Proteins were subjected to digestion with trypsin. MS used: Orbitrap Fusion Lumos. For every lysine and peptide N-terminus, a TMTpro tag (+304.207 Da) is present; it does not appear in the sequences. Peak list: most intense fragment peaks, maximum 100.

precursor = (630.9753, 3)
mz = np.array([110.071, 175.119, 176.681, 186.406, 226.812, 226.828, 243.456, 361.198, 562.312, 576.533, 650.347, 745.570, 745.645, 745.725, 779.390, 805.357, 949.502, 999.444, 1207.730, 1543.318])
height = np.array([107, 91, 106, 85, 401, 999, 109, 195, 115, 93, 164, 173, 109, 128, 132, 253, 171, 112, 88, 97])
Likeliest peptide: MVDELGHWEEWR (prob. 99%)
Modified residues: only the fixed ones
Mass error: -0.8 ppm
Intensity explained: 33%
Cleavages seen: 7 of 11
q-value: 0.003
Neutral mass: 1889.904 Da
Order not shown by the fragments: M1-D3, W8-E10
Peaks accounted for: y5 at 805.357, y2 at 361.198, b6 at 949.502, b3 at 650.347, b4 at 779.390, y7 at 999.444, H immonium at 110.071, y1 at 175.119